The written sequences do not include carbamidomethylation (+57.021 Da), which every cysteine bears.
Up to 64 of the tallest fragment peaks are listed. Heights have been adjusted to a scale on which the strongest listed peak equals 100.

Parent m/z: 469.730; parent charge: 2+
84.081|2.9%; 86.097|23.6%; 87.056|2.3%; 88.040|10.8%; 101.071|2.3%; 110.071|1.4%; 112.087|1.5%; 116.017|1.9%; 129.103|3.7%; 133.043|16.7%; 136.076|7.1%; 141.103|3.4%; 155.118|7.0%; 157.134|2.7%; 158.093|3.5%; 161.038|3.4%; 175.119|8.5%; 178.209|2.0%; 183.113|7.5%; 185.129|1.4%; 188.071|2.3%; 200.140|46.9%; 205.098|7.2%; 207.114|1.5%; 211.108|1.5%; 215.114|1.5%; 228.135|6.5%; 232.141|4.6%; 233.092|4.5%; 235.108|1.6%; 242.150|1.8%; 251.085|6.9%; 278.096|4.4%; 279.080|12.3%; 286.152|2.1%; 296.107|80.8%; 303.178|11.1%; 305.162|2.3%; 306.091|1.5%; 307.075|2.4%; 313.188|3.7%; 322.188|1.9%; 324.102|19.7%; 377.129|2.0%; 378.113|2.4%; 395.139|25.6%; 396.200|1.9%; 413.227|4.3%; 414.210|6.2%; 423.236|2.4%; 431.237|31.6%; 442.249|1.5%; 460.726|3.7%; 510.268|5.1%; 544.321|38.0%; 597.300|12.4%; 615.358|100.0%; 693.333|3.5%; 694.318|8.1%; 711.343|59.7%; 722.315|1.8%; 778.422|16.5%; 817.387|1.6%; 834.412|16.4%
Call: CYAIQAGR
Conf.: almost certain
Other candidates: none
Modifications: only the fixed ones
Chemical formula: C39H63N13O12S
Calculated monoisotopic mass: 937.4440 Da
Explained intensity: 62%
Backbone bonds with an ion: 7 of 7
Labelled peaks: 175.119 (y1) | 232.141 (y2) | 303.178 (y3) | 431.237 (y4) | 544.321 (y5) | 615.358 (y6) | 778.422 (y7) | 324.102 (b2) | 395.139 (b3) | 158.093 (y1-NH3) | 215.114 (y2-NH3) | 286.152 (y3-NH3) | 413.227 (y4-H2O) | 414.210 (y4-NH3) | 306.091 (b2-H2O) | 377.129 (b3-H2O) | 133.043 (a1) | 296.107 (a2) | 460.726 (precursor-H2O^2+) | 157.134 (int AI-CO) | 185.129 (int AI) | 207.114 (int YA-CO) | 235.108 (int YA) | 242.150 (int IQ) | 313.188 (int AIQ) | 86.097 (L/I immonium) | 101.071 (Q immonium) | 112.087 (R-NH3 immonium) | 136.076 (Y immonium)

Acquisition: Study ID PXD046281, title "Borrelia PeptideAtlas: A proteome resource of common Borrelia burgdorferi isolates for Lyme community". The sample analysed here came from Borreliella burgdorferi. Proteome resource for common Borrelia burgdorferi isolates, built from total proteome, secretome and membrane proteome datasets of laboratory and infective isolates grown under different conditions. These runs cover B31 in stationary phase, surface-biotinylated membrane proteome of B31-5A4, and a high pH fractionated total proteome of B31-5A4. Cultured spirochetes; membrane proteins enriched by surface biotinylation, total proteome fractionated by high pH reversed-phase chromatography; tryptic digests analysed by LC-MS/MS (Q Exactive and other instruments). Conditions of this sample: run type: fraction series; strain: B31-5A4; extract: total proteome, high pH reversed-phase fractionation; fraction: fraction 13.